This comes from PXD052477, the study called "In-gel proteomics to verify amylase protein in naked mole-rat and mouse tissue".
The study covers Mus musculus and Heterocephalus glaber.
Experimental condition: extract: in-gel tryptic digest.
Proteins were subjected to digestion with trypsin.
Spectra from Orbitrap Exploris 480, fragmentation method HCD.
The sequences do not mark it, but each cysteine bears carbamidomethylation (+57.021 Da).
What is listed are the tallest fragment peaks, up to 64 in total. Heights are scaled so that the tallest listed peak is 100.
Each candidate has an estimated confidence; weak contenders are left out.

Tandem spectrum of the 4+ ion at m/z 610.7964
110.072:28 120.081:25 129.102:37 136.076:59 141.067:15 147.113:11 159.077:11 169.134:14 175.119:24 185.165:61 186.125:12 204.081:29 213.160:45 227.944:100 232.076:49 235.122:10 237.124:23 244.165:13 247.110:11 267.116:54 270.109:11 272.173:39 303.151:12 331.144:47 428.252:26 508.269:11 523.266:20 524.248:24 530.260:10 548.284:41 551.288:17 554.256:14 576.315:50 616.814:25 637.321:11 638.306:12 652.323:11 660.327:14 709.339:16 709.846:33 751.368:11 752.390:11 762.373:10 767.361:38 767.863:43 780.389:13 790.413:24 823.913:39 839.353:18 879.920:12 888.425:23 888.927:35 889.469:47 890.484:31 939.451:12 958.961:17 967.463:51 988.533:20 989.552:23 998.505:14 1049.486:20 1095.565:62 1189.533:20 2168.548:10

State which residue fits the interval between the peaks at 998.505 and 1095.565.
The spacing of 97.060 matches proline (P), whose residue mass is 97.053.

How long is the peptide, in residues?
Its length is 21 residues.

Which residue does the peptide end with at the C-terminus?
The residue is arginine (R).

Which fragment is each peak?
175.119 y1+ +R, 998.505 y8+, 1095.565 y9+ +P, 548.284 y9++, 616.814 y10++ +H, 709.846 y12++ +AD, 767.361 y13++ +D, 888.425 y15++ +EL, 967.463 y17++ +GT, 213.160 b2+ +VL, 879.920 y15-NH3++, 185.165 a2+, 110.072 imm(H), 120.081 imm(F), 136.076 imm(Y), 767.863 y13++ isotope, 888.927 y15++ isotope

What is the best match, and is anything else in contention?
VLMYGTELDADHPGFKDNVYR, probability 99%

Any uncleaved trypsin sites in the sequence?
Yes; the enzyme missed 1, after K16.

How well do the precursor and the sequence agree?
The error is +1.5 ppm, given a calculated m/z of 610.7955.

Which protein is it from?
Tryptophan 5-hydroxylase 2 (Tph2, Q8CGV2, Mus musculus), residues 166 to 186 (shared; other genes: 2).

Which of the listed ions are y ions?
y1, y8, y9, y10, y12, y13, y15 and y17.